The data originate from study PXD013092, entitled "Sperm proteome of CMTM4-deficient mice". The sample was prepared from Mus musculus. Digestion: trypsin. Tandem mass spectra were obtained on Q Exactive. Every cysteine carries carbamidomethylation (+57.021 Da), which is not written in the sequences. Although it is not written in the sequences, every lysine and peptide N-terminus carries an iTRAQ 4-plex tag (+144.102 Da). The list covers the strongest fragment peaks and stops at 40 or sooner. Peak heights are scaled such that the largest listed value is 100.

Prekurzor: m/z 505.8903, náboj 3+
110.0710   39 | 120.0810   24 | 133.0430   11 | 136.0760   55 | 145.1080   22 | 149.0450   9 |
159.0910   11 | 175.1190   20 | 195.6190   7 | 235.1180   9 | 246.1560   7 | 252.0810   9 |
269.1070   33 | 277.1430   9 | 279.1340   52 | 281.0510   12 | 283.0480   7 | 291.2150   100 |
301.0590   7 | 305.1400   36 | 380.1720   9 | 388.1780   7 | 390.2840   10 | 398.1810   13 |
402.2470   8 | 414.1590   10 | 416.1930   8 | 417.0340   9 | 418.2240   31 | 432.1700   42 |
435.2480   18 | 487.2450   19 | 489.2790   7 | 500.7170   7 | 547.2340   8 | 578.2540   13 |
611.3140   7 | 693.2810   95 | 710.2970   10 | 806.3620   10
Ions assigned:
279.1340  y2 +PY
416.1930  y3 +H
547.2340  y4 +M
710.2970  y5 +Y
305.1400  b1 +C
418.2240  b2 +L
578.2540  b3 +C
693.2810  b4 +D
806.3620  b5 +L
398.1810  y3-H2O
277.1430  a1
235.1180  int. HP
269.1070  int. MH
432.1700  int. YMH
110.0710  Imm-H
133.0430  Imm-C(cam)
136.0760  Imm-Y
145.1080  intact tag
Best hit: CLCDLYMHPY, probability 0.99
Modifications: only the fixed ones
Error: +0.8 ppm
Share of listed intensity explained: 61%
Backbone bonds with an ion: 8 of 9
From protein: Outer dense fiber protein 1 (Odf1, Q61999)
Position in protein: 35-44
Taxon: Mus musculus
Measured neutral mass: 1514.649 Da
Termini: one end was not made by the enzyme
Order not shown by the fragments: P9-Y10